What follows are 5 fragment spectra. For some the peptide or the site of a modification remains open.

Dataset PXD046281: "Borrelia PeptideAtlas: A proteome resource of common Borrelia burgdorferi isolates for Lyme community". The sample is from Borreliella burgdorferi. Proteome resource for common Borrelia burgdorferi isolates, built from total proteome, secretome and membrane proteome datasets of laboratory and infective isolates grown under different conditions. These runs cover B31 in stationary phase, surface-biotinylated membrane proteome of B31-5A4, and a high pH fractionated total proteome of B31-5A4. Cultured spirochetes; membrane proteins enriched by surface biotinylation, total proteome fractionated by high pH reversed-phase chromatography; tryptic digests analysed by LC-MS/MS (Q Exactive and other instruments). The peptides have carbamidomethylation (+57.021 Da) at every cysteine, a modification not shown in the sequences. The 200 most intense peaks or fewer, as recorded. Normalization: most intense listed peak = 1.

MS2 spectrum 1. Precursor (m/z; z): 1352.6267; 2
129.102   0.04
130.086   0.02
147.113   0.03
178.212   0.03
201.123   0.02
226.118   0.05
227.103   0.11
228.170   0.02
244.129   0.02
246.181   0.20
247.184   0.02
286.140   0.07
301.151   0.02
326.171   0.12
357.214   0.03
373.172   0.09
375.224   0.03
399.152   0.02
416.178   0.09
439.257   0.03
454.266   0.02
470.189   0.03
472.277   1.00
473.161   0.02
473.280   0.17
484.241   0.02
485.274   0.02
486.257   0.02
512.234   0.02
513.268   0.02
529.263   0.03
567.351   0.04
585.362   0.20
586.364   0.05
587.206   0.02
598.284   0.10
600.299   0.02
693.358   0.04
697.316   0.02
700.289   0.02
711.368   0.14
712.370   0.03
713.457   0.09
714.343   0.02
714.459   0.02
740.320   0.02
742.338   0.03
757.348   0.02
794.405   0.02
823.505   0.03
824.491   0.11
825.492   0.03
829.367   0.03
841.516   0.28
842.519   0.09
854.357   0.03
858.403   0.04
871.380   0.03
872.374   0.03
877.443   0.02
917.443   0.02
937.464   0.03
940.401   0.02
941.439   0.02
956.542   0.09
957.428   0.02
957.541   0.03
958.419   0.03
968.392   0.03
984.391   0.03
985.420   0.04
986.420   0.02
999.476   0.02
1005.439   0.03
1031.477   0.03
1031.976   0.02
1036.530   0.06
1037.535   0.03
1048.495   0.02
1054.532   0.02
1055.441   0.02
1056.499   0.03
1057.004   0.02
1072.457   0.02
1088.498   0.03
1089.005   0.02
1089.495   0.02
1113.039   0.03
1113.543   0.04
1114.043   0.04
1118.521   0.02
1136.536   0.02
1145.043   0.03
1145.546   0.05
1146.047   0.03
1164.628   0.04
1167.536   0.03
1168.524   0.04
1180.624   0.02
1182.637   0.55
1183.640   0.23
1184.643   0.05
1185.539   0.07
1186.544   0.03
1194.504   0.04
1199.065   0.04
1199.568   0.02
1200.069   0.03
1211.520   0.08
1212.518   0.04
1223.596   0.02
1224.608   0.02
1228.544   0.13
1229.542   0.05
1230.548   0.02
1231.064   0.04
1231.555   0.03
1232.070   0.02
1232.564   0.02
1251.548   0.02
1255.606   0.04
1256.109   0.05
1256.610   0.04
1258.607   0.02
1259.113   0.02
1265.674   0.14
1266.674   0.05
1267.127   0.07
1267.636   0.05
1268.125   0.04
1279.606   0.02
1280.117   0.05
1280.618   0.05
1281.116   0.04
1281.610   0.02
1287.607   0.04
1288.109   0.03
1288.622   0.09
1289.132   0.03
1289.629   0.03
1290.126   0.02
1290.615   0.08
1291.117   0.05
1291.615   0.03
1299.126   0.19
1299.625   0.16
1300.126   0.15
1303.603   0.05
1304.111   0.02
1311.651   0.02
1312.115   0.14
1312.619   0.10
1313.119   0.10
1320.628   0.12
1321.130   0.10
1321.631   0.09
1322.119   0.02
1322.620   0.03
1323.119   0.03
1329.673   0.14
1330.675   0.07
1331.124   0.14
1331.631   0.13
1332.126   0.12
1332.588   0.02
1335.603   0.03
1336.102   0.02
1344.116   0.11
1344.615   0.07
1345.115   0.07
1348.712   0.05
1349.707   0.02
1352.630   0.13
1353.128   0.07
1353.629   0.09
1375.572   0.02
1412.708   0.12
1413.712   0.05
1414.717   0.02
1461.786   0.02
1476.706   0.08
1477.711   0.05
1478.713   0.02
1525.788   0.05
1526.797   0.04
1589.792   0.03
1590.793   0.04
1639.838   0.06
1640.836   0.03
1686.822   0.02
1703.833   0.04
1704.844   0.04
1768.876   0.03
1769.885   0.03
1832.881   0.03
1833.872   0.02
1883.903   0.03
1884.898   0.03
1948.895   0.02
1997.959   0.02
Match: [Acetyl]-SLGDLN[Deamidated]NDENLM[Oxidation]M[Oxidation]PEDQKLPEVK (45%); else [Acetyl]-SLGDLNNDENLM[Oxidation]M[Oxidation]PEDQKLPEVK as its M+1 isotope (30%); else [Acetyl]-SLGDLNN[Deamidated]DENLM[Oxidation]M[Oxidation]PEDQKLPEVK (20%)
Labelled peaks, assuming the first: y1-H2O at 129.102, y1-NH3 at 130.086, y1 at 147.113, int(PE) at 227.103, y2-H2O at 228.170, y2 at 246.181, y2 isotope at 247.184, int(LGD) at 286.140, int(PEV) at 326.171, y3-H2O at 357.214, y3 at 375.224, int(LPEV) at 439.257, y4-H2O at 454.266, int(PEDQ) at 470.189, y4 at 472.277, int(NDEN) at 473.161, y4 isotope at 473.280, int(DQKL) at 485.274, y5-H2O at 567.351, y5 at 585.362, y5 isotope at 586.364, int(PEDQK) at 598.284, int(PEDQKL) at 711.368, int(PEDQKL) isotope at 712.370, y6 at 713.457, y6 isotope at 714.459, y7-H2O at 823.505, y7-NH3 at 824.491, y7-NH3 isotope at 825.492, y7 at 841.516, y7 isotope at 842.519, b8-H2O at 854.357, y8 at 956.542, y8 isotope at 957.541, y17-CH4SO++ at 999.476, y17++ at 1031.477, y17++ isotope at 1031.976, y19-H2O++ at 1136.536, y10-H2O at 1164.628, y10 at 1182.637, y10 isotope at 1183.640, y10 2nd isotope at 1184.643, b11 at 1228.544, b11 isotope at 1229.542, b11 2nd isotope at 1230.548, b11 3rd isotope at 1231.555, y11-CH4SO at 1265.674, y11-CH4SO isotope at 1266.674, precursor-CH4SO++ at 1320.628, precursor-CH4SO++ isotope at 1321.130, precursor-CH4SO++ 2nd isotope at 1321.631, precursor-CH4SO++ 3rd isotope at 1322.119, y11 at 1329.673, y11 isotope at 1330.675, precursor-NH3++ at 1344.116, precursor-NH3++ isotope at 1344.615, precursor-NH3++ 2nd isotope at 1345.115, precursor++ at 1352.630, precursor++ isotope at 1353.128, precursor++ 2nd isotope at 1353.629, b12 at 1375.572, y12-CH4SO at 1412.708, y12-CH4SO isotope at 1413.712, y12-CH4SO 2nd isotope at 1414.717, y12 at 1476.706, y12 isotope at 1477.711, y12 2nd isotope at 1478.713, y13-CH4SO at 1525.788, y13-CH4SO isotope at 1526.797, y13 at 1589.792, y13 isotope at 1590.793, y14-CH4SO at 1639.838, y14-CH4SO isotope at 1640.836, y14-NH3 at 1686.822, y14 at 1703.833, y14 isotope at 1704.844, y15-CH4SO at 1768.876, y15-CH4SO isotope at 1769.885, y15 at 1832.881, y15 isotope at 1833.872, y16-CH4SO at 1883.903, y16-CH4SO isotope at 1884.898, y17-CH4SO at 1997.959

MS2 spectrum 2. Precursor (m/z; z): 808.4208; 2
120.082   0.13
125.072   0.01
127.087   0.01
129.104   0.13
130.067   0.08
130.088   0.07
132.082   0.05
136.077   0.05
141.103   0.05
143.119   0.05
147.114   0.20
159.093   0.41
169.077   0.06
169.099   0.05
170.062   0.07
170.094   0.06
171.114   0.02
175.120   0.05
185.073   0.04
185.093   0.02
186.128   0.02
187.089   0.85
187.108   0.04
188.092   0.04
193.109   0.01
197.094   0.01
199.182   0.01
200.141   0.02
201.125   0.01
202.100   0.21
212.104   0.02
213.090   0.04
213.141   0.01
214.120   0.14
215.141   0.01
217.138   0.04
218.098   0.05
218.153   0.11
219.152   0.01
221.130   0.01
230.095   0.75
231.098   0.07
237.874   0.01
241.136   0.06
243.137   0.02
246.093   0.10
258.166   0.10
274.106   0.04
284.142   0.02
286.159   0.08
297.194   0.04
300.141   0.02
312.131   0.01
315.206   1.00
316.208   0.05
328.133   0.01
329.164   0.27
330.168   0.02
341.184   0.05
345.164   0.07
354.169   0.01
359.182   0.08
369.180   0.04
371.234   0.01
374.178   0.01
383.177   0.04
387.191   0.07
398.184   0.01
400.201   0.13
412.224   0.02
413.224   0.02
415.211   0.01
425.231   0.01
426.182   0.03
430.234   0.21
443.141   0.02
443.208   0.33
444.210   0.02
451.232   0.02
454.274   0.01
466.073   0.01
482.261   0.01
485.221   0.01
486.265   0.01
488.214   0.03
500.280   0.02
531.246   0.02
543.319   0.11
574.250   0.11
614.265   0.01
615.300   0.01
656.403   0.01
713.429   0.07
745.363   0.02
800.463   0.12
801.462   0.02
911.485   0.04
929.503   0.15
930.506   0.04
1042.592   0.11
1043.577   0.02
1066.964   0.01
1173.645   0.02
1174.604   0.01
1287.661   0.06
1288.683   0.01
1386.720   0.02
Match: [Acetyl]-WVN[Deamidated]MIESGIIDPAK (85%); else [Acetyl]-WVNMIESGIIDPAK as its M+1 isotope (5%)
Either deamidation, or the instrument picked a heavier isotope.
Modifications: acetylation on the N-terminus and deamidation on N3
Chemical formula: C73H114N16O23S
Mass error: +19.0 ppm
Matched intensity: 44%
Order not fixed by the main ion series: W1-V2
Labelled peaks, assuming the first: y1-H2O at 129.104, y1-NH3 at 130.088, y1 at 147.114, imm. W at 159.093, y2-H2O at 200.141, y2-NH3 at 201.125, y2 at 218.153, y2 isotope at 219.152, int(ESG) at 274.106, y3-H2O at 297.194, y3 at 315.206, y3 isotope at 316.208, int(IES) at 330.168, int(SGII) at 371.234, int(MIE) at 374.178, int(IESG) at 387.191, y4-H2O at 412.224, a3 at 415.211, y4 at 430.234, b3 at 443.208, b3 isotope at 444.210, y5 at 543.319, b4 at 574.250, y6 at 656.403, y7 at 713.429, y8 at 800.463, y8 isotope at 801.462, y9-H2O at 911.485, y9 at 929.503, y9 isotope at 930.506, y10 at 1042.592, y11 at 1173.645, y12 at 1288.683

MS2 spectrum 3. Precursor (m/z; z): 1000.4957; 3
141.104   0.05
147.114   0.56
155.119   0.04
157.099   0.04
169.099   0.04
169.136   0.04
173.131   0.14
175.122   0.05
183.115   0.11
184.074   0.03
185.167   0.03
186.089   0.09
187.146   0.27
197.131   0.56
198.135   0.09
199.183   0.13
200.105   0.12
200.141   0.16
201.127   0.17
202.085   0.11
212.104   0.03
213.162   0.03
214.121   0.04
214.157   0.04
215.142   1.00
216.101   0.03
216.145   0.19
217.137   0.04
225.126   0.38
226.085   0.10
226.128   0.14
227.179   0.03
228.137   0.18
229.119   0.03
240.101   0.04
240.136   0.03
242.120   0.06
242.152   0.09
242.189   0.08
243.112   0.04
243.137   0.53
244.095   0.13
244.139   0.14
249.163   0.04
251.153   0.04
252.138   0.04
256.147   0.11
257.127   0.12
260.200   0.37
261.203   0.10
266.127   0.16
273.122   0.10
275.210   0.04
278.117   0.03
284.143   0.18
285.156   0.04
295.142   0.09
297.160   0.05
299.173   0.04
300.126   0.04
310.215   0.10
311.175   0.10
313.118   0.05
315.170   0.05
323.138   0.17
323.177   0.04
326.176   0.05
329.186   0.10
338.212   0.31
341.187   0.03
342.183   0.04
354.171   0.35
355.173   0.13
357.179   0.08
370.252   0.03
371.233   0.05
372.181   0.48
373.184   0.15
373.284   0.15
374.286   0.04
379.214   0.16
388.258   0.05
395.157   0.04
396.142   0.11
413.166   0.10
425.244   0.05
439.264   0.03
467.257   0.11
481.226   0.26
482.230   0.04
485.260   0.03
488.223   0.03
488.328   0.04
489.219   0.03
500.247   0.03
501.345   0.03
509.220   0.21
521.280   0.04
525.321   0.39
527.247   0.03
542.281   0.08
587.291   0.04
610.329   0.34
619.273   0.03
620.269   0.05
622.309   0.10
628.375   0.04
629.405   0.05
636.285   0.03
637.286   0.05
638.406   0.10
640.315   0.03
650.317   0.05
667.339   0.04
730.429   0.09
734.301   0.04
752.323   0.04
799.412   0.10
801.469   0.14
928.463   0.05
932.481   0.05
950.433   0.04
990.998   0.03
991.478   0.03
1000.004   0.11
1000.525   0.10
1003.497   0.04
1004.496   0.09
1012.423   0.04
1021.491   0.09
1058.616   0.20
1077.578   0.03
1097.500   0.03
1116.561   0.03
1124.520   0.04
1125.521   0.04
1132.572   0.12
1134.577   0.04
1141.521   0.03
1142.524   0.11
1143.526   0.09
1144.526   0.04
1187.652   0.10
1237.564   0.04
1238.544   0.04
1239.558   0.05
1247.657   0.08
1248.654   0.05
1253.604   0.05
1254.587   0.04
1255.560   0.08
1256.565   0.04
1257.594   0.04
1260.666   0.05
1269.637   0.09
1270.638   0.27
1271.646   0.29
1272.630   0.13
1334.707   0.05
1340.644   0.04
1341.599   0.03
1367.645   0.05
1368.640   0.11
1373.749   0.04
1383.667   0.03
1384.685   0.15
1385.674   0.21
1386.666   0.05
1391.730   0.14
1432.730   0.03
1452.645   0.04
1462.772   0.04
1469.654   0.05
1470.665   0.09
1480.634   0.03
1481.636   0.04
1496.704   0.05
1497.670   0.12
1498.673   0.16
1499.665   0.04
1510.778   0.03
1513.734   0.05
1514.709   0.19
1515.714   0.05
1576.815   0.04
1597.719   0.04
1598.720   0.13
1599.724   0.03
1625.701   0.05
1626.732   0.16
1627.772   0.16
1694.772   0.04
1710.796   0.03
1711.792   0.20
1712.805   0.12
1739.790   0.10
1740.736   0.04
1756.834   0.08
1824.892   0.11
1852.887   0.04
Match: [Acetyl]-SLEEPM[Oxidation]RQIIS[Phospho]NAGFEGSIYIHQIK as its M+1 isotope (85%); else [Acetyl]-SLEEPM[Oxidation]RQIIS[Phospho]N[Deamidated]AGFEGSIYIHQIK (15%)
Either deamidation, or the instrument picked a heavier isotope.
Modifications: acetylation on the N-terminus, oxidation on M6 and phosphorylation on S11
Chemical formula: C129H205N34O44PS
Matched intensity: 32%
Order not fixed by the main ion series: S1-L2, E4-S11, G17-I19
Labelled peaks, assuming the first: y1 at 147.114, a2 at 215.142, a2 isotope at 216.145, b2-H2O at 225.126, b2-H2O isotope at 226.128, y2-H2O at 242.189, int(NAG) at 243.112, b2 at 243.137, b2 isotope at 244.139, y2 at 260.200, y2 isotope at 261.203, b3-H2O at 354.171, b3-H2O isotope at 355.173, y3-H2O at 370.252, y3-NH3 at 371.233, b3 at 372.181, b3 isotope at 373.184, int(IHQ) at 379.214, y3 at 388.258, y4 at 525.321, int(YIHQ) at 542.281, y5 at 638.406, y6 at 801.469, y9 at 1058.616, b9-NH3 at 1125.521, y10 at 1187.652, y11 at 1334.707, y12-H2O at 1373.749, y12 at 1391.730, y13 at 1462.772, y14 at 1576.815

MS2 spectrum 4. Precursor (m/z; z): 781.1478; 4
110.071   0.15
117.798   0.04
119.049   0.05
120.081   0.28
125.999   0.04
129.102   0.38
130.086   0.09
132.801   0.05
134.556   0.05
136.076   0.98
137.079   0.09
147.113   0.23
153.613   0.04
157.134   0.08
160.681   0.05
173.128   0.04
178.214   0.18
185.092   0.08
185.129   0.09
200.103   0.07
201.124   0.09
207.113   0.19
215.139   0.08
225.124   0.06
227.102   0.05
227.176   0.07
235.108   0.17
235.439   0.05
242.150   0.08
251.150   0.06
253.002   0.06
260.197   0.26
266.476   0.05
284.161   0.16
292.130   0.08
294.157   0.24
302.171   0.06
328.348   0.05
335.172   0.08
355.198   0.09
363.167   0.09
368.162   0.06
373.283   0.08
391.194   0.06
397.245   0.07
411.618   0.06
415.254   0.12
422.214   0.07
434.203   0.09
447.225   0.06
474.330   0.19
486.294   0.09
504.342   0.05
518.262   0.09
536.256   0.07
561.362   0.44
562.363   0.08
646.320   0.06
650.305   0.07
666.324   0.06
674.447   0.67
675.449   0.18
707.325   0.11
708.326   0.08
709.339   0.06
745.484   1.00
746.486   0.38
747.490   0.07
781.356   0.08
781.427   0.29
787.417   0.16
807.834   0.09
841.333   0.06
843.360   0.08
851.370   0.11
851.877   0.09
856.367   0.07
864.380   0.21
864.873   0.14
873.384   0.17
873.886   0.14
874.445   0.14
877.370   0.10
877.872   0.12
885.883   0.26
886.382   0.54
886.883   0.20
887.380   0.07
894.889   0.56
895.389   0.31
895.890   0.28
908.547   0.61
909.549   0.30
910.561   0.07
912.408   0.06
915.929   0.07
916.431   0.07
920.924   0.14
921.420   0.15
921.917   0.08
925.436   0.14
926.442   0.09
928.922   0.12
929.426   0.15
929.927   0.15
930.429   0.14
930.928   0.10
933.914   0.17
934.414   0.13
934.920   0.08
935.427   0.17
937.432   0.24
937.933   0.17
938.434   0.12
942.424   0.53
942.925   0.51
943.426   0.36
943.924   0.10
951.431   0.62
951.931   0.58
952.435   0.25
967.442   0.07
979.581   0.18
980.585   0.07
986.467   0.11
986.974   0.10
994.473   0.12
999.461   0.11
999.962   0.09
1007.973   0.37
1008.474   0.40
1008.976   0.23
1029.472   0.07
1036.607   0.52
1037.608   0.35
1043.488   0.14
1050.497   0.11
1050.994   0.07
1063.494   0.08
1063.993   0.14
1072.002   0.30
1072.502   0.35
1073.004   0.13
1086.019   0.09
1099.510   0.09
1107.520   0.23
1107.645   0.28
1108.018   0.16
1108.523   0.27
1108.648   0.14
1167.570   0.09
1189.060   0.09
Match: [Acetyl]-IHQNN[Deamidated]GLDTENNHNGSLLAGAYAISTLIK (35%); else [Acetyl]-IHQ[Deamidated]NNGLDTENNHNGSLLAGAYAISTLIK (35%); else [Acetyl]-IHQN[Deamidated]NGLDTENNHNGSLLAGAYAISTLIK (30%)
The fragments leave the site open.
Labelled peaks, assuming the first: imm. H at 110.071, y1-H2O at 129.102, y1-NH3 at 130.086, imm. Y at 136.076, imm. Y isotope at 137.079, y1 at 147.113, int(LA-CO) at 157.134, int(SL-CO) at 173.128, int(LA) at 185.129, int(AGA) at 200.103, int(SL) at 201.124, int(AY-CO) at 207.113, int(TL) at 215.139, int(LL) at 227.176, int(AY) at 235.108, int(LAG) at 242.150, y2 at 260.197, int(IST-H2O) at 284.161, int(GAY) at 292.130, int(IST) at 302.171, int(AGAY) at 363.167, y3 at 373.283, int(ISTL) at 415.254, y4 at 474.330, y5 at 561.362, y5 isotope at 562.363, b5 at 650.305, y6 at 674.447, y6 isotope at 675.449, b6 at 707.325, b6 isotope at 708.326, b6 2nd isotope at 709.339, y7 at 745.484, y7 isotope at 746.486, y7 2nd isotope at 747.490, b15++ at 851.370, b15++ isotope at 851.877, b16-H2O++ at 885.883, b16-NH3++ at 886.382, b16-NH3++ isotope at 886.883, b16-NH3++ 2nd isotope at 887.380, b16++ at 894.889, b16++ isotope at 895.389, b16++ 2nd isotope at 895.890, y8 at 908.547, y8 isotope at 909.549, y8 2nd isotope at 910.561, b8 at 935.427, b17-H2O++ at 942.424, b17-H2O++ isotope at 942.925, b17-H2O++ 2nd isotope at 943.426, b17-H2O++ 3rd isotope at 943.924, b17++ at 951.431, b17++ isotope at 951.931, b17++ 2nd isotope at 952.435, y9 at 979.581, y9 isotope at 980.585, b18-NH3++ at 999.461, b18-NH3++ isotope at 999.962, b18++ at 1007.973, b18++ isotope at 1008.474, b18++ 2nd isotope at 1008.976, y10 at 1036.607, y10 isotope at 1037.608, b19++ at 1043.488, b20-NH3++ at 1063.494, b20-NH3++ isotope at 1063.993, b20++ at 1072.002, b20++ isotope at 1072.502, b20++ 2nd isotope at 1073.004, b21++ at 1107.520, y11 at 1107.645, b21++ isotope at 1108.018, b21++ 2nd isotope at 1108.523, y11 isotope at 1108.648, b22++ at 1189.060

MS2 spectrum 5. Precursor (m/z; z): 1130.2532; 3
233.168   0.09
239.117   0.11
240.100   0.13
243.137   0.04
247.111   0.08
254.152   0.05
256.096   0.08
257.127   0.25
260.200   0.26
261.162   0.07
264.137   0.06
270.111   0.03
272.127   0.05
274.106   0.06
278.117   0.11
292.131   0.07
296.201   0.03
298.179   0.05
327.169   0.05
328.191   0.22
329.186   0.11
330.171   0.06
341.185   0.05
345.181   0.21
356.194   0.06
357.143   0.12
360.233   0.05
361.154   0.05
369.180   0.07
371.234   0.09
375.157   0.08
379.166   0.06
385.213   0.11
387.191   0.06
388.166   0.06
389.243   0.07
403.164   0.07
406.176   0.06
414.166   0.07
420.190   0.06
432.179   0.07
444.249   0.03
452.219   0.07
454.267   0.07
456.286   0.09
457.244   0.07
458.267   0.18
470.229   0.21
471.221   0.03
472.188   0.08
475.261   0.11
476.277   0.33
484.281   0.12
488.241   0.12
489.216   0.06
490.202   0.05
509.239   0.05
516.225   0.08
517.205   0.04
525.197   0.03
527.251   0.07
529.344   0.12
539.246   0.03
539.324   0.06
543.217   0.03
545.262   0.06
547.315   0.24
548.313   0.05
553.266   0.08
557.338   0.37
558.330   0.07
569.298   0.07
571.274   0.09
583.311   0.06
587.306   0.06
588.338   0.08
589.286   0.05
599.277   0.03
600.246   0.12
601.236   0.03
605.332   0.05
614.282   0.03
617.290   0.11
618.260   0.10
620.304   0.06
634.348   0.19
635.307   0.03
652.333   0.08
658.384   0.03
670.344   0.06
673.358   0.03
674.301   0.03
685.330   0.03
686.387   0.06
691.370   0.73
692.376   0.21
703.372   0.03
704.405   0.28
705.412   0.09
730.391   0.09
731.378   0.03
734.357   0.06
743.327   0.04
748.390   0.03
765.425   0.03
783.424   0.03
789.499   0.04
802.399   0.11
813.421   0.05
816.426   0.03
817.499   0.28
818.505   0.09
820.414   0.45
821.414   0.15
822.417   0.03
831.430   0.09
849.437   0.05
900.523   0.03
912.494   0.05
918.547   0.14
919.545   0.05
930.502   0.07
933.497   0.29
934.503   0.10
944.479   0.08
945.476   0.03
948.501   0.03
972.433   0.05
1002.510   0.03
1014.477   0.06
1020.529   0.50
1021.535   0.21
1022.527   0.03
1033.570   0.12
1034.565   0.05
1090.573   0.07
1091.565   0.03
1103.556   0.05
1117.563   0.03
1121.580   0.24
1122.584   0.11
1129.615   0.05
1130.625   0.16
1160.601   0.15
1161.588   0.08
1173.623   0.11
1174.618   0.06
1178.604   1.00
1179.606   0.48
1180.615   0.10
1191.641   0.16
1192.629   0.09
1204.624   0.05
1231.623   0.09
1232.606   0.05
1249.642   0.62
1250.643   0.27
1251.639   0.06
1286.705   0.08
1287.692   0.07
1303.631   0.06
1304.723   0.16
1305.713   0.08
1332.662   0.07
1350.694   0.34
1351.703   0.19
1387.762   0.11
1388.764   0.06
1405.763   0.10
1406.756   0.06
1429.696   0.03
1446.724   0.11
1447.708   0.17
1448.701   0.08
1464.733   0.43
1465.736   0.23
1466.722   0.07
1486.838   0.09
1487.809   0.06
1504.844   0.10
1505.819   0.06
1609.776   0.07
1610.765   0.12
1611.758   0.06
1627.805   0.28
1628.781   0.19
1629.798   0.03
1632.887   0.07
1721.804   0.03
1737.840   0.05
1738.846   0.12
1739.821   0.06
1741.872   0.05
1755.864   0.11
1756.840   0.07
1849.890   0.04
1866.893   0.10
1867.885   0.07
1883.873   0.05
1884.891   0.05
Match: TKDLVFLTDGTITVQQYNTAGTSLEGSASEIK as its M+1 isotope (85%); else other (15%)
Modifications: none
Chemical formula: C147H239N37O54
Matched intensity: 73%
Order not fixed by the main ion series: T1-D3, G10-T11, I31-K32
Labelled peaks: int(FL-CO) at 233.168, int(LE) at 243.137, int(TDG-H2O) at 256.096, int(QQ) at 257.127, y2 at 260.200, int(FL) at 261.162, int(QY-CO) at 264.137, int(TDG) at 274.106, int(YN) at 278.117, int(QY) at 292.131, b3-H2O at 327.169, int(DLV) at 328.191, int(TVQ) at 329.186, int(LTD) at 330.171, b3 at 345.181, int(VQQ) at 356.194, int(LVF) at 360.233, int(YNT-H2O) at 361.154, y3-H2O at 371.234, int(TDGT) at 375.157, int(YNT) at 379.166, int(LTDG) at 387.191, y3 at 389.243, int(QYN) at 406.176, int(QQY) at 420.190, int(KDLV) at 456.286, int(TVQQ) at 457.244, b4 at 458.267, int(DLVF) at 475.261, y4 at 476.277, a5 at 529.344, b5-H2O at 539.324, y5 at 547.315, y5 isotope at 548.313, b5 at 557.338, y6 at 634.348, y7-H2O at 673.358, y7 at 691.370, y7 isotope at 692.376, b6 at 704.405, b6 isotope at 705.412, a7 at 789.499, y8-H2O at 802.399, b7 at 817.499, b7 isotope at 818.505, y8 at 820.414, y8 isotope at 821.414, y8 2nd isotope at 822.417, b8-H2O at 900.523, b8 at 918.547, b8 isotope at 919.545, y9 at 933.497, y9 isotope at 934.503, y10 at 1020.529, y10 isotope at 1021.535, y10 2nd isotope at 1022.527, b9 at 1033.570, b9 isotope at 1034.565, y11 at 1121.580, y11 isotope at 1122.584, y12-H2O at 1160.601, y12-NH3 at 1161.588, b11-H2O at 1173.623, b11-H2O isotope at 1174.618, y12 at 1178.604, y12 isotope at 1179.606, y12 2nd isotope at 1180.615, b11 at 1191.641, b11 isotope at 1192.629, y13-H2O at 1231.623, y13-NH3 at 1232.606, y13 at 1249.642, y13 isotope at 1250.643, y13 2nd isotope at 1251.639, b12-H2O at 1286.705, b12-NH3 at 1287.692, b12 at 1304.723, b12 isotope at 1305.713, y14 at 1350.694, y14 isotope at 1351.703, b13-H2O at 1387.762, b13-H2O isotope at 1388.764, b13 at 1405.763, b13 isotope at 1406.756, y15-H2O at 1446.724, y15-NH3 at 1447.708, y15-NH3 isotope at 1448.701, y15 at 1464.733, y15 isotope at 1465.736, y15 2nd isotope at 1466.722, b14-H2O at 1486.838, b14-NH3 at 1487.809, b14 at 1504.844, y16-H2O at 1609.776, y16-NH3 at 1610.765, y16-NH3 isotope at 1611.758, y16 at 1627.805, b15 at 1632.887, y17-H2O at 1737.840, y17-NH3 at 1738.846, y17-NH3 isotope at 1739.821, y17 at 1755.864, y17 isotope at 1756.840, y18-NH3 at 1866.893, y18-NH3 isotope at 1867.885